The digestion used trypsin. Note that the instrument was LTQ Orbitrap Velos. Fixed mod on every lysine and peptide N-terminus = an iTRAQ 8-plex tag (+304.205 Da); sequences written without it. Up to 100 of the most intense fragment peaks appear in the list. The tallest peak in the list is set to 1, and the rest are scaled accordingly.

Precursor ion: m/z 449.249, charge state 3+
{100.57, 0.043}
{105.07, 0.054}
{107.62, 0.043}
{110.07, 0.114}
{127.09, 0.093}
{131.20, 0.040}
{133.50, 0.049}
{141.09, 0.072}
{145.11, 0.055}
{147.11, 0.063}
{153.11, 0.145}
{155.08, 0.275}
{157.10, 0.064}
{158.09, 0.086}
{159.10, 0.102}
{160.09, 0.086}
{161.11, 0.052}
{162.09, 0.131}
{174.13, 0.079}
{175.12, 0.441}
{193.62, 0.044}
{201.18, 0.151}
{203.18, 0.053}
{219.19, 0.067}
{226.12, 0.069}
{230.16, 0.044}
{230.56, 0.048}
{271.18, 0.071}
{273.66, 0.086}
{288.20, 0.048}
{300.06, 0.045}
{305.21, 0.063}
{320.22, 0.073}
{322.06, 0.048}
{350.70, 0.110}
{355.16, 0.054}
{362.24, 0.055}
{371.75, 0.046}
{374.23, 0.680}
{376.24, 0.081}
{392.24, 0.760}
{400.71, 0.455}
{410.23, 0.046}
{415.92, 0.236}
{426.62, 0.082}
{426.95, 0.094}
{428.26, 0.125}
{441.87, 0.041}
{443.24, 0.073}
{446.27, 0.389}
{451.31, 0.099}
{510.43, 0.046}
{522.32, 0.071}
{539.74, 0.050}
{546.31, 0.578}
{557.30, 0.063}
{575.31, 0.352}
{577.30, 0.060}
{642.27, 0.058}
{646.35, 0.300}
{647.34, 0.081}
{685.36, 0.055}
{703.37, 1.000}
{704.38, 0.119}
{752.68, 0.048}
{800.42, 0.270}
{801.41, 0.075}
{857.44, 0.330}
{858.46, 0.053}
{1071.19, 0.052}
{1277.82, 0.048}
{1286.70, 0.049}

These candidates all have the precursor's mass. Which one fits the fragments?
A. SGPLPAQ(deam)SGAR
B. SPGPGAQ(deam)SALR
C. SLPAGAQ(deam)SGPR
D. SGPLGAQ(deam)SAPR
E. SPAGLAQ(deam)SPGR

Answer: B (SPGPGAQ(deam)SALR). The b and y ion matches total 5 for A, 11 for B, 2 for C, 5 for D and 3 for E.

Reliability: firm
Peak identities:
| m/z | ion |
|---|---|
| 175.12 | y1 +R |
| 288.20 | y2 +L |
| 446.27 | y4 +SA |
| 575.31 | y5 +Q(deam) |
| 646.35 | y6 +A |
| 703.37 | y7 +G |
| 800.42 | y8 +P |
| 400.71 | y8(2+) |
| 857.44 | y9 +G |
| 392.24 | b1 +S |
| 546.31 | b3 +PG |
| 158.09 | y1-NH3 |
| 271.18 | y2-NH3 |
| 428.26 | y4-H2O |
| 557.30 | y5-H2O |
| 685.36 | y7-H2O |
| 127.09 | internal PG-CO |
| 155.08 | internal PG |
| 226.12 | internal PGA |
| 355.16 | internal PGAQ(deam) |